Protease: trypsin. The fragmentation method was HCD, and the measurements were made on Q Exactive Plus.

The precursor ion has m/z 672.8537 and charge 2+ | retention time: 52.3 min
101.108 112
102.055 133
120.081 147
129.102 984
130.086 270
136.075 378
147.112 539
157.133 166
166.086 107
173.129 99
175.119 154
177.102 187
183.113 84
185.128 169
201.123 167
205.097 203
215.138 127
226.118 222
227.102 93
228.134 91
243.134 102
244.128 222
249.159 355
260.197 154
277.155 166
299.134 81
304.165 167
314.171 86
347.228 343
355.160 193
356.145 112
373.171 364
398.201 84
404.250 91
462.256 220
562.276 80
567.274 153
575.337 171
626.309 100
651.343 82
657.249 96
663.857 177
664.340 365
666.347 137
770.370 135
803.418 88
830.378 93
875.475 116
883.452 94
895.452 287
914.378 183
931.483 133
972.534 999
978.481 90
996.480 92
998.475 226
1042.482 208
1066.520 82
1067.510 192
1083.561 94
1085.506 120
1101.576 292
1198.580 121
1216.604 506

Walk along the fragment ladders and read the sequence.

Since the precursor at m/z 672.8537 has charge 2+, its neutral mass is 1343.693 Da.

y ladder, starting at 19.018 for water plus a proton, read from the C-terminus:
y1 147.112: +128.094 = K
y2 260.197: +113.085 = L/I
y3 347.228: +87.031 = S
y4 462.256: +115.028 = D
y5 575.337: +113.081 = L/I
y(n) 875.475: +300.138 = possibly H + Y, or N + W
y(n) 972.534: +97.059 = P
y(n) 1101.576: +129.042 = E
y(n) 1216.604: +115.028 = D
Gap between the last y ion and the whole peptide (MH+): 128.10 = K

Reading from the N-terminal end, the b series starts at a proton (1.007):
b2 244.128: +243.121 = possibly D + K, or G + W, or R + S
b3 373.171: +129.043 = E
b(n) 770.370: +397.199 = an unread stretch
b(n) 883.452: +113.082 = L/I
b(n) 998.475: +115.023 = D
b(n) 1085.506: +87.031 = S
b(n) 1198.580: +113.074 = L/I
Interval from the last b ion to the full peptide (MH+ less H2O): 128.11 = K

So far the sequence reads KDEP[300.138 Da]LDSLK, with masses in place of the unread parts. Any L could be I.

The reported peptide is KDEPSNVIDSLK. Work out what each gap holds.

300.138 = SNV (calculated 300.143)
Calculated mass 1343.693 Da; observed 1343.693 Da.

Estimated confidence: 99%
Peak assignments:
ion	m/z
a1	101.11
imm(E)	102.06
y1-H2O	129.10
y1-NH3	130.09
y1	147.11
internal SL-CO	173.13
internal SL-H2O	183.11
internal SL	201.12
b2-H2O	226.12
b2-NH3	227.10
b2	244.13
y2	260.20
internal PSN	299.13
y3	347.23
b3-H2O	355.16
b3-NH3	356.15
b3	373.17
internal PSNV	398.20
y4	462.26
y5	575.34
internal PSNVID	626.31
precursor-NH3 2+	664.34
b7	770.37
y8	875.48
b8	883.45
y9	972.53
b9	998.48
b10-H2O	1067.51
y10-H2O	1083.56
b10	1085.51
y10	1101.58
b11	1198.58
y11	1216.60